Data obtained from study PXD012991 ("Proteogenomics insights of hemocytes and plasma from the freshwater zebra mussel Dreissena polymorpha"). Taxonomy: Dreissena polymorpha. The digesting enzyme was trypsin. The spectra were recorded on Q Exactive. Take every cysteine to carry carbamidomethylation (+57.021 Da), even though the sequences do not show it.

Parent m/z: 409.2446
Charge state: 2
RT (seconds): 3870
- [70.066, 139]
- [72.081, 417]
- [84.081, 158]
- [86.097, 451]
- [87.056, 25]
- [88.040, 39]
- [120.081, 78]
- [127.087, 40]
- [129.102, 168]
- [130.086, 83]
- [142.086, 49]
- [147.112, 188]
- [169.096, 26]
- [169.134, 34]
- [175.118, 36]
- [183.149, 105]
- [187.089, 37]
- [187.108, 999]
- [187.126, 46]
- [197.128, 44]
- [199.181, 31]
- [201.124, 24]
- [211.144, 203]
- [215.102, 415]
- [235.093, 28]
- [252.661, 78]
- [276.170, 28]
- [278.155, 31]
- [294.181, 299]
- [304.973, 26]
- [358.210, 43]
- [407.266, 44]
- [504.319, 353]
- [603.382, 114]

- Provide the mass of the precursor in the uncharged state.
  816.475 Da. Working: subtract the proton mass 1.00728 from the m/z, then multiply by 2.

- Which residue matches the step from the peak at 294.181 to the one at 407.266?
  The spacing of 113.085 matches leucine or isoleucine (L/I), whose residue mass is 113.084.

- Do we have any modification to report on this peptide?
  No modifications to list.

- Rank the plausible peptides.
  DVVPLFK (0.99)

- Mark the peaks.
  70.066 imm(P) | 72.081 imm(V) | 84.081 imm(K-NH3) | 86.097 imm(L/I) | 88.040 a1 | 120.081 imm(F) | 129.102 y1-H2O | 130.086 y1-NH3 | 147.112 y1 | 169.134 internal-VP-CO | 183.149 internal-PL-CO | 187.108 a2 | 197.128 internal-VP | 211.144 internal-PL | 215.102 b2 | 252.661 y4(2+) | 276.170 y2-H2O | 294.181 y2 | 358.210 internal-PLF | 407.266 y3 | 504.319 y4 | 603.382 y5

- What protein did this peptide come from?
  T-complex protein 11-like protein 1 (DPMN_109242, A0A9D4QLZ1), residues 209 to 215.

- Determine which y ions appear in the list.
  y1, y2, y3, y4 and y5.